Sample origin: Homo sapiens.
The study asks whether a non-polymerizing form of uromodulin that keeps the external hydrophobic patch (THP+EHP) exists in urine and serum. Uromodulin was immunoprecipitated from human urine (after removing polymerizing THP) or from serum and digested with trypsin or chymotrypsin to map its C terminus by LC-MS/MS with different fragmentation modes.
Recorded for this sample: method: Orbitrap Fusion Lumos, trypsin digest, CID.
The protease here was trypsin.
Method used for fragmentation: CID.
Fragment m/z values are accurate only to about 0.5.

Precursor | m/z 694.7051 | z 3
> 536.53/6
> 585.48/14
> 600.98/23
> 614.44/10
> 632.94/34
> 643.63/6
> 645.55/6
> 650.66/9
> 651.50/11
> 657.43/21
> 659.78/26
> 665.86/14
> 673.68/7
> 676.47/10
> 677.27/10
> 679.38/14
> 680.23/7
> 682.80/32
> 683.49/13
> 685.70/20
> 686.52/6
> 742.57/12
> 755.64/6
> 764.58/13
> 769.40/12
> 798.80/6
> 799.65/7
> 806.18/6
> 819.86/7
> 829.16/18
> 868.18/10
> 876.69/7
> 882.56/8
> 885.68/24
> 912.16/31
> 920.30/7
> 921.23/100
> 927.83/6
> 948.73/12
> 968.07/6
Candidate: LQAIEHELHELGLLKDHS 99%
Molecular formula: C92H148N26O29; Error: +1.4 ppm; Matched intensity: 41%; Cleavages seen: 8 of 17; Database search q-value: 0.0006; Species: Homo sapiens; Measured neutral mass: 2081.093 Da; Termini: one end was not made by the enzyme
Peak assignments:
y7 769.40
y8 882.56
y13^2+ 764.58
y14^2+ 829.16
y15^2+ 885.68
y16^2+ 921.23
b9^2+ 536.53
b10^2+ 600.98
b11^2+ 657.43
b13^2+ 742.57
y16^3+ or b16^3+ 614.44